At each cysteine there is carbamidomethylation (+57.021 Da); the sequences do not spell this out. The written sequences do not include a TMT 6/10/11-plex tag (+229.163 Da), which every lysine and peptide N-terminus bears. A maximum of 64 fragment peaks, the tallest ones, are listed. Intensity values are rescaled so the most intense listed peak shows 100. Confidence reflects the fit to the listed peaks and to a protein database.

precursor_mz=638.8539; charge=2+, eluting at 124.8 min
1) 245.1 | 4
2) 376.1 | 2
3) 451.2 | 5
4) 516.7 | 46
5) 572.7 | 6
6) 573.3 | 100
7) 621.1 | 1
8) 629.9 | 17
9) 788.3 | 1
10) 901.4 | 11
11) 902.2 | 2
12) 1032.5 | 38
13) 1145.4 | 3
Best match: TLDNDIMLI (very strong, 99%)
Formula: C53[13C]4H98N11[15N]O18S
Calculated monoisotopic mass: 1275.6947 Da
Share of listed intensity explained: 33%
Bond coverage: 4 of 8
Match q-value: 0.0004
Measured neutral mass: 1275.693 Da
Specificity: one end was not made by the enzyme
Peak annotations: 245.1 y2 | 376.1 y3 | 788.3 b5 | 901.4 b6 | 1032.5 b7 | 1145.4 b8 | 629.9 precursor-H2O 2+ | 902.2 b6 M+1

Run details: Sample species: Mus musculus. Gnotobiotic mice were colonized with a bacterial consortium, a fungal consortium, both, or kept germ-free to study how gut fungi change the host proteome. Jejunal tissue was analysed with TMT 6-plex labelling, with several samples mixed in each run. Experimental condition: material: jejunal tissue. Digestion enzyme: trypsin. Instrument = Orbitrap Fusion Lumos; fragmentation = CID. The fragment scans are low resolution (about ±0.5 m/z).